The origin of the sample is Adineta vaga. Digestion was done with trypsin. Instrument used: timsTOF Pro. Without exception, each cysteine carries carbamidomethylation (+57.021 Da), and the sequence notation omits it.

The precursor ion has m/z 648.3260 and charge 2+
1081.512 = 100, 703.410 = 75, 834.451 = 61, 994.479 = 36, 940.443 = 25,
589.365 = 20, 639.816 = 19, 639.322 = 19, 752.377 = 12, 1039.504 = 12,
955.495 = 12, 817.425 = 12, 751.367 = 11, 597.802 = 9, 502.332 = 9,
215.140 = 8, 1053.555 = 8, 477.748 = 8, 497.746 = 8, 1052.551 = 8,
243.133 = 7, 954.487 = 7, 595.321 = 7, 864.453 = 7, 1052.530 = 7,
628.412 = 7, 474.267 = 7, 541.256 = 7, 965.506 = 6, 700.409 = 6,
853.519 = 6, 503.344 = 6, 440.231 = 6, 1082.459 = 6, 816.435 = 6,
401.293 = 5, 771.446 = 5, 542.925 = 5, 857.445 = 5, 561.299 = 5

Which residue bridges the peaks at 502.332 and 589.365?
For a gap of 87.033, the match is serine (S), with residue mass 87.032.

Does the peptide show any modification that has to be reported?
Negative.

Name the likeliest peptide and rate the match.
TLSCMNSTLIR 99%

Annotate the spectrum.
502.332	y4
589.365	y5
703.410	y6
834.451	y7
994.479	y8
497.746	y8²⁺
1081.512	y9
541.256	y9²⁺
597.802	y10²⁺
215.140	b2
816.435	y7-H2O
817.425	y7-NH3
639.322	precursor-H2O²⁺
639.816	precursor-NH3²⁺
Further peaks fit a co-eluting peptide: LESTLNYGLER, 2+, precursor 647.84. Ions: b2 243.133, y4 474.267, y7 864.453, y8 965.506, y9 1052.530